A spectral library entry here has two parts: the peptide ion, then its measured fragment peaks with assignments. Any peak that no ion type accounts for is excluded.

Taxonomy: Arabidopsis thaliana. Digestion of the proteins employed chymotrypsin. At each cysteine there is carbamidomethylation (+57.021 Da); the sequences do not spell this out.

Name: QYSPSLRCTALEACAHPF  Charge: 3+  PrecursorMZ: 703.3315
264.13 11 a2+
274.12 4 b2-H2O+
292.13 7 b2+
362.14 6 b3-NH3+
379.16 5 b3+
471.23 4 y4+
574.26 5 b10-NH3++
630.31 4 b11-H2O++
631.27 10 y5+
694.83 4 b12-H2O++
813.34 4 y7-H2O+
831.34 27 y7+
923.42 3 b16++
944.43 20 y8+
1015.47 6 y9+
1076.48 8 b9-NH3+
1147.51 9 b10-NH3+
1259.61 8 b11-H2O+
1388.65 8 b12-H2O+
1432.64 5 y12+
1545.73 7 y13+
1619.73 4 b14-H2O+
1632.76 10 y14+
1690.77 8 b15-H2O+
1711.80 7 y15-H2O+
1729.82 100 y15+
1798.83 13 y16-H2O+
1816.85 87 y16+
1827.83 21 b16-H2O+
1845.83 5 b16+
1942.89 3 b17+
1979.91 14 y17+
2107.97 53 prec+
Chance of being right: 99%

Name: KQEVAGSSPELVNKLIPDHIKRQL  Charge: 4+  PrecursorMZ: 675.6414
243.15 2 internal-NK
340.19 2 internal-PEL
350.15 2 internal-PDH
357.18 2 internal-QEV
369.18 3 b3-NH3+
485.27 2 b4+
503.80 9 y8++
544.36 3 y4+
556.31 2 b5+
560.34 3 y9++
613.33 4 b6+
657.45 4 y5+
681.40 2 internal-PELVNK
682.35 2 b7-H2O+
700.36 4 b7+
769.38 3 b8-H2O+
772.11 2 y21+++
787.40 4 b8+
794.50 7 y6+
844.03 3 y14++
866.44 2 b9-H2O+
1006.59 6 y8+
1013.49 5 b10+
1232.75 6 y10+
1360.85 4 y11+
1474.89 12 y12+
1556.92 2 y13-NH3+
1573.96 10 y13+
1580.85 6 b15+
1816.08 5 y15+
1895.11 4 y16-H2O+
1906.04 4 b18+
1913.14 25 y16+
2000.13 7 y17+
2126.22 2 y19-H2O+
2144.22 5 y19+
2553.41 9 y23-H2O+
2571.42 7 y23+
2699.53 100 prec+
Chance of being right: 99%

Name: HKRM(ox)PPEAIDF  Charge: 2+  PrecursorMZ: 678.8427
569.30 3 b4+
788.38 3 y7+
828.45 1 b7-CH4SO+
892.45 3 b7+
899.49 5 b8-CH4SO+
963.48 3 b8+
1012.57 4 b9-CH4SO+
1048.57 6 a9+
1076.57 13 b9+
1091.52 2 y9+
1127.60 5 b10-CH4SO+
1191.60 19 b10+
1356.67 100 prec+
Chance of being right: 99%

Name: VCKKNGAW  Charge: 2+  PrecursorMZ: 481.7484
575.29 43 y5+
687.35 13 b6+
703.39 73 y6+
730.40 6 a7+
758.40 34 b7+
846.39 14 y7-NH3+
863.42 100 y7+
Chance of being right: 99%

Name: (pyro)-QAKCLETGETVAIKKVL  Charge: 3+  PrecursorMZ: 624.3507
359.26 5 y3+
403.17 3 internal-CLE
441.32 6 internal-AIKK
443.21 3 a4+
469.35 3 y4-H2O+
471.20 11 b4+
487.36 10 y4+
556.29 5 a5+
584.29 13 b5+
600.45 11 y5+
644.38 4 y12++
671.48 26 y6+
685.33 3 a6+
695.32 2 b6-H2O+
713.33 15 b6+
770.55 9 y7+
796.37 4 b7-H2O+
814.38 6 b7+
843.40 2 a8+
853.39 7 b8-H2O+
871.39 12 b8+
871.60 13 y8+
982.43 2 b9-H2O+
1000.44 9 b9+
1057.67 6 y10+
1083.48 10 b10-H2O+
1101.49 16 b10+
1158.71 3 y11+
1182.55 3 b11-H2O+
1269.75 2 y12-H2O+
1400.84 3 y13+
1560.87 8 y14+
1640.87 9 b15+
1739.94 9 b16+
1871.04 100 prec+
Chance of being right: 99%